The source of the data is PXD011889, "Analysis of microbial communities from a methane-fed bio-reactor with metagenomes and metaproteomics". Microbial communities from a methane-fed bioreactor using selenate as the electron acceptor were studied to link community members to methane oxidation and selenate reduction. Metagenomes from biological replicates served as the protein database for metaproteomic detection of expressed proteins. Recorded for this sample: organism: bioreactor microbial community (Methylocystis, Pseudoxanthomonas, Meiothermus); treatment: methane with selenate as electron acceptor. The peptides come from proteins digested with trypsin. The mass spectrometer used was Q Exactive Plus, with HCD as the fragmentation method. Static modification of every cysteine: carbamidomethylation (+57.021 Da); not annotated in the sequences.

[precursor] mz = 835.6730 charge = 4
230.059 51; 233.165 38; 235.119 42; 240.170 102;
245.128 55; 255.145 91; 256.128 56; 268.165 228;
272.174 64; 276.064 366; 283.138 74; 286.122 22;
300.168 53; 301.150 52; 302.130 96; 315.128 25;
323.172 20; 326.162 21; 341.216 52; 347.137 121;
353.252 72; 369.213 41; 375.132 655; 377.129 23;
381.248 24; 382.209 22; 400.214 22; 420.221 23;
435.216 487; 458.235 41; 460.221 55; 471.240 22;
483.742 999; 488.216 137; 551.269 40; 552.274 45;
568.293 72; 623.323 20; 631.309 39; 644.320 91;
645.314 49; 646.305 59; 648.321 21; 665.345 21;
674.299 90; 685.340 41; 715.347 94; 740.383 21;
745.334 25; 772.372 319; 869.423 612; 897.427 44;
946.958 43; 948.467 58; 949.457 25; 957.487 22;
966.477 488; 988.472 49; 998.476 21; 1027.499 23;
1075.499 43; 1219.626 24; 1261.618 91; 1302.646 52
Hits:
  CDVLWAQLDALHHAYVTPGLIPPGAWRPGE: good, 90%
PTMs: only the fixed ones | Theoretical neutral mass: 3338.6659 Da | Error: -0.9 ppm | Bonds covered: 14 of 29 | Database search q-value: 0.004 | Observed mass: 3338.663 Da | Order not shown by the fragments: C1-D2, Q7-Y15, T17-I21, P28-E30
Peak annotations:
256.128 internal TPG
268.165 internal PGL
272.174 internal LW-28
276.064 b2
300.168 internal LW
302.130 y3
323.172 internal PPGA
347.137 a3
369.213 internal TPGL
375.132 b3
381.248 internal PGLI
435.216 y8^2
458.235 y4
460.221 a4
483.742 y9^2
488.216 b4
644.320 y5
665.345 y13-17^2
674.299 b5
715.347 y6
745.334 b6
772.372 y7
869.423 y8
897.427 b15^2
946.958 b16^2
948.467 y9-18
949.457 y9-17
966.477 y9
988.472 b17-18^2